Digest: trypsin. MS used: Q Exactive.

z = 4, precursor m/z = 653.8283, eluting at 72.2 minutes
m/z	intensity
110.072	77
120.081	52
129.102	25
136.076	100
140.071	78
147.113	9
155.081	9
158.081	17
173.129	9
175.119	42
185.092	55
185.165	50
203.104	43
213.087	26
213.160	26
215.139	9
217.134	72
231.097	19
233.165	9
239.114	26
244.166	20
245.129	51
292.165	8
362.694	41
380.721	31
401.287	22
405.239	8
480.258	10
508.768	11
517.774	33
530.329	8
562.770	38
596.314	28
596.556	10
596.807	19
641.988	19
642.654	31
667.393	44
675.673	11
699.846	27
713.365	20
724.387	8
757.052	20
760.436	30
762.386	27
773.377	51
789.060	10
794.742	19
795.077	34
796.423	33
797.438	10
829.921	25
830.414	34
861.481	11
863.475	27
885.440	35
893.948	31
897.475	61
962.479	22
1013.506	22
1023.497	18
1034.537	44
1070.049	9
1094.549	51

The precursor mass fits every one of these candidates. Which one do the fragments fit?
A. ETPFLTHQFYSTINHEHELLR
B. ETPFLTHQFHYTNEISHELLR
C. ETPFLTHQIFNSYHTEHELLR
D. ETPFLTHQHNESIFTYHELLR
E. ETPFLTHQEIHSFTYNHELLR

Option C, ETPFLTHQIFNSYHTEHELLR.

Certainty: 0.99
Peak assignments:
y1	175.12
y3	401.29
y4	530.33
y5	667.39
y6	796.42
y7	897.48
y8	1034.54
y8++	517.77
y11++	699.85
y12++	773.38
y13++	829.92
y14++	893.95
y15++	962.48
y15+++	641.99
y16+++	675.67
y17+++	713.37
y18+++	762.39
y19+++	794.74
b2	231.10
y8-H2O++	508.77
y14-NH3++	885.44
b2-H2O	213.09
a2	203.10
int(LT)	215.14
int(PF-CO)	217.13
int(TH)	239.11
int(PF)	245.13
int(LTHQ)	480.26
imm H	110.07
imm F	120.08
imm Y	136.08
y19+++ M+1	795.08